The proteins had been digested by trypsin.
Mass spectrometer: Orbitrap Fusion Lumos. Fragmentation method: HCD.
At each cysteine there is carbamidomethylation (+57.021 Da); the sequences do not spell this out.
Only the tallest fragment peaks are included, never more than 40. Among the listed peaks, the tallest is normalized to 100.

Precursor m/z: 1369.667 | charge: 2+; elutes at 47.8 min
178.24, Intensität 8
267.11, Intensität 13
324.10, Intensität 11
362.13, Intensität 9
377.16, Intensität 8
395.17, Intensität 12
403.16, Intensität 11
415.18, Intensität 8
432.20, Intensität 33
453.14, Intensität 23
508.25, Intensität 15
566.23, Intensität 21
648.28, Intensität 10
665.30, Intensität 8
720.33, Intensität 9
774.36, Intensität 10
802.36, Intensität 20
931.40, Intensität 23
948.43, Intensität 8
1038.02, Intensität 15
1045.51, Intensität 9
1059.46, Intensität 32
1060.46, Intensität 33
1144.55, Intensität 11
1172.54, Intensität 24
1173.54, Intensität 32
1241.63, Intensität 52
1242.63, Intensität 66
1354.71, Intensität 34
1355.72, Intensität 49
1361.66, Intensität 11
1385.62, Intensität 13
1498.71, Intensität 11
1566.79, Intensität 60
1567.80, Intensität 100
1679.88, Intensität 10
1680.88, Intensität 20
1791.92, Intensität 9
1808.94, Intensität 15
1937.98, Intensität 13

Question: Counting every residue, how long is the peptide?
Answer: It has 23 residues.

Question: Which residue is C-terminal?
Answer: Arginine (R).

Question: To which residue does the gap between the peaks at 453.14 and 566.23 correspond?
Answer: A gap of 113.09 fits leucine or isoleucine (L/I), residue mass 113.08.

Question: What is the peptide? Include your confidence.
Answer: YCELVHEQLPDIPVGNILSEPCR
Conf.: firm, 99%

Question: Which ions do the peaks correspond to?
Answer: int. HE at 267.11, b2 at 324.10, int. HEQ-H2O at 377.16, int. HEQ at 395.17, int. CEL at 403.16, y3-NH3 at 415.18, y3 at 432.20, b3 at 453.14, int. HEQL at 508.25, b4 at 566.23, y5 at 648.28, b5 at 665.30, a6 at 774.36, b6 at 802.36, b7 at 931.40, y9 at 1045.51, b8 at 1059.46, b8 isotope at 1060.46, b9 at 1172.54, b9 isotope at 1173.54, y11 at 1241.63, y11 isotope at 1242.63, y12 at 1354.71, y12 isotope at 1355.72, y14 at 1566.79, y14 isotope at 1567.80, y15 at 1679.88, y15 isotope at 1680.88

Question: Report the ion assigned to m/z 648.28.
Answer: The signal at m/z 648.28 corresponds to y5, namely the last 5 residues (SEPCR), charge 1+.